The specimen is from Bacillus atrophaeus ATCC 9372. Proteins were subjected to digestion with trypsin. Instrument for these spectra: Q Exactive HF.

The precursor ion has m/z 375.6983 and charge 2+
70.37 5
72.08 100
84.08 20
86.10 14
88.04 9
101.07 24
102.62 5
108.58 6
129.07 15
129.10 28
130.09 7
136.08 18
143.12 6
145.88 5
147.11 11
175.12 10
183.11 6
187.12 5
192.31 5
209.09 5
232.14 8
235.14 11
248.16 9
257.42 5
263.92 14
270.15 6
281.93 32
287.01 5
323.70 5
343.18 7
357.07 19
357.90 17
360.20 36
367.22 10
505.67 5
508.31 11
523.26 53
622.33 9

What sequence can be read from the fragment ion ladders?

The neutral mass is 749.382 Da for the 2+ precursor at m/z 375.6983.

Reading the y ions from the C-terminus, with water plus a proton (19.018) as the start:
y1 175.12: +156.10 = R
y2 232.14: +57.02 = G
y3 360.20: +128.06 = Q
y4 523.26: +163.06 = Y
y5 622.33: +99.07 = V
Subtract the last y ion from the whole peptide (MH+): 128.06 = tentatively Q, or A + G, order unknown

From these steps alone: <128.06>VYQGR.

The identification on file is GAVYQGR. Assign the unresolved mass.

Gap 128.06 -> GA (128.059)
Peptide mass: 749.382 Da (calculated).

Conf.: very strong, 99%
What each peak is: 72.08 (imm(V)), 101.07 (a2), 129.07 (b2), 136.08 (imm(Y)), 175.12 (y1), 232.14 (y2), 343.18 (y3-NH3), 360.20 (y3), 523.26 (y4), 622.33 (y5)